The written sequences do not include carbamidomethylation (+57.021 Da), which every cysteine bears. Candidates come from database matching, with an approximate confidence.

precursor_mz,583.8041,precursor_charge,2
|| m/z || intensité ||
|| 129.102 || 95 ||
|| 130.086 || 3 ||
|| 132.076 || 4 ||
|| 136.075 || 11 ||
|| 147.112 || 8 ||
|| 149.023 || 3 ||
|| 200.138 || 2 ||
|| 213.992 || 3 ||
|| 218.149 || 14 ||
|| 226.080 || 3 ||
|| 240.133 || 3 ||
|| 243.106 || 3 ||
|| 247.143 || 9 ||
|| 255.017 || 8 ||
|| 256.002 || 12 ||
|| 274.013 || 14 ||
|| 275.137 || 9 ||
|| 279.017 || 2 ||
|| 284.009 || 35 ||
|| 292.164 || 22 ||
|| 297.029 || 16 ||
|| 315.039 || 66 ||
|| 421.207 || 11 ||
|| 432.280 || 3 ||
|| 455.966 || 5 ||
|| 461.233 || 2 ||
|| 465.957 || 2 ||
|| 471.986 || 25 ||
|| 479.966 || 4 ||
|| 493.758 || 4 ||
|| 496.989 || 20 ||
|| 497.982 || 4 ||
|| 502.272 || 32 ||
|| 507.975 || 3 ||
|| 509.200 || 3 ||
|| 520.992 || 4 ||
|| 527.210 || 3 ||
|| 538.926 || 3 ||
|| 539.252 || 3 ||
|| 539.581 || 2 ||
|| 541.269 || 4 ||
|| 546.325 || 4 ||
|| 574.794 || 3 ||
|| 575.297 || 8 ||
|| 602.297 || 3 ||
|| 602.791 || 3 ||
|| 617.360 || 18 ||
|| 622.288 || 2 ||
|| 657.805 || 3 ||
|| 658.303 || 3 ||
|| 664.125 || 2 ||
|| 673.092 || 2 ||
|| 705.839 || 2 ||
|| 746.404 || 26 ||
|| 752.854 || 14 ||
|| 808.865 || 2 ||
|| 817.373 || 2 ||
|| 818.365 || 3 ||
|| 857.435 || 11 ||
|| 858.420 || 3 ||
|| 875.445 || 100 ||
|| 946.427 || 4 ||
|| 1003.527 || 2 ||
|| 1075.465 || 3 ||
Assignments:
- 147.112: y1
- 218.149: y2
- 432.280: y4
- 546.325: y5
- 617.360: y6
- 746.404: y7
- 875.445: y8
- 502.272: y9^2+
- 292.164: b2
- 421.207: b3
- 129.102: y1-H2O
- 130.086: y1-NH3
- 200.138: y2-H2O
- 857.435: y8-H2O
- 858.420: y8-NH3
- 493.758: y9-NH3^2+
- 275.137: b2-NH3
- 818.365: b7-H2O
- 574.794: parent-H2O^2+
- 575.297: parent-NH3^2+
- 136.075: Imm-Y
Leading candidate: YKEEANTIAK
Estimated confidence: 99%
Other contenders: -
Mods: none
Molecular formula: C51H83N13O18
Mass error: -3.6 ppm
Bond coverage: 8 of 9
Taxon: Homo sapiens
Neutral mass: 1165.594 Da
Order not fixed by the main ion series: T7-I8

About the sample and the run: Source species: Homo sapiens. Precursor fragmentation: HCD.